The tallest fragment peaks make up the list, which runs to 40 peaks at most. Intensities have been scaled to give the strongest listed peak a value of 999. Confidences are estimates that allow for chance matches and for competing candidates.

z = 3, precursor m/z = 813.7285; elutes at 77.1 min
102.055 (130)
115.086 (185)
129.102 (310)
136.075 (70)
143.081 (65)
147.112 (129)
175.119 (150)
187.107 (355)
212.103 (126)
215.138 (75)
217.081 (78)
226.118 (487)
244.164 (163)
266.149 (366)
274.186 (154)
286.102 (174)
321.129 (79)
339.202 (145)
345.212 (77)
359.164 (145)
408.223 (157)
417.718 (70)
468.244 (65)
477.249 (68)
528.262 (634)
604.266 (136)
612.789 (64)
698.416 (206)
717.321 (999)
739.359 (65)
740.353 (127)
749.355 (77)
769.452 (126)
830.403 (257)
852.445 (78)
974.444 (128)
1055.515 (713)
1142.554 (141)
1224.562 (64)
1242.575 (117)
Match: AAPPAPSTSTLTDSSPQLPC[+57.0215]DTPK
Match confidence: 90%
Lower-ranked matches: none
Modifications: carbamidomethylation on C20
Calculated mass: 2438.1635 Da
Explained intensity: 66%
Cleavages seen: 9 of 23
Organism: Homo sapiens
Order not shown by the fragments: P3-A5, P6-S14, P16-Q17, P19-D21
Marked peaks:
| m/z | ion |
|---|---|
| 147.112 | y1 +K |
| 244.164 | y2 +P |
| 345.212 | y3 +T |
| 717.321 | y6 +PC[+57.0215]D |
| 359.164 | y6 2+ |
| 830.403 | y7 +L |
| 1055.515 | y9 +PQ |
| 528.262 | y9 2+ |
| 1142.554 | y10 +S |
| 143.081 | b2 +AA |
| 408.223 | b5 +PPA |
| 129.102 | y1-H2O |
| 115.086 | a2 |
| 215.138 | internal TL |
| 217.081 | internal TD |
| 226.118 | internal PQ |
| 266.149 | internal APP |
| 339.202 | internal PQL |

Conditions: Sample origin: Homo sapiens. Conditions of this sample: method: strong cation exchange fractionation; extract: strong cation exchange peptide fraction; fraction: SCX fraction 2. Proteins were digested with trypsin. The fragmentation method was HCD.